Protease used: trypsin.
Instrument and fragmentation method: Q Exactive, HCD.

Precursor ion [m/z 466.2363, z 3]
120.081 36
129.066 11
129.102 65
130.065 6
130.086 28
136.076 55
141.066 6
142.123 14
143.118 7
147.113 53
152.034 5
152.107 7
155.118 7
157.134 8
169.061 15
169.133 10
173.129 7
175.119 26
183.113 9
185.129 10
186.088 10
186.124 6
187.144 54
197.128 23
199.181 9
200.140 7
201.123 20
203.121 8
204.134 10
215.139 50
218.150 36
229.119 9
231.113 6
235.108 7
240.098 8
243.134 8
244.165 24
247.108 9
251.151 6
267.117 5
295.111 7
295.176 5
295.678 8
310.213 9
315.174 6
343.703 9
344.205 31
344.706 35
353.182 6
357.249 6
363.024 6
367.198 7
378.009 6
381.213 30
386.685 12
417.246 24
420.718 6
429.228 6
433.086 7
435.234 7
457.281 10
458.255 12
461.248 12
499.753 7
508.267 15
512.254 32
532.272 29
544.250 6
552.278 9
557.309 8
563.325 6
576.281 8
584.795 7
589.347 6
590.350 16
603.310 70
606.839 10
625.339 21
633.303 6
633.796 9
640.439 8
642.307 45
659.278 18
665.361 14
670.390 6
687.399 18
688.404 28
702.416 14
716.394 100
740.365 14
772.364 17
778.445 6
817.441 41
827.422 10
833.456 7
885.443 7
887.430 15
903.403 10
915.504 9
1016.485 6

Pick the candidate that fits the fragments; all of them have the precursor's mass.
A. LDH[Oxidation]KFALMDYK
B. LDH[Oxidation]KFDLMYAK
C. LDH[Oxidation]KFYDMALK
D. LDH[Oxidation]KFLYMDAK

Answer: B
Matched b and y ions per candidate: 7 for A, 15 for B, 7 for C and 8 for D.

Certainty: 0.90
Matched peaks:
120.081 Imm-F
129.102 y1-H2O
130.086 y1-NH3
136.076 Imm-Y
147.113 y1
200.140 y2-H2O
201.123 a2
218.150 y2
229.119 b2
381.213 y3
386.685 b6++
499.753 y8-NH3++
508.267 y8++
512.254 y4
544.250 int(DH[Oxidation]KF)
576.281 y9-NH3++
584.795 y9++
625.339 y5
633.303 y10-H2O++
633.796 y10-NH3++
642.307 y10++
740.365 y6
772.364 b6
885.443 b7
887.430 y7
1016.485 b8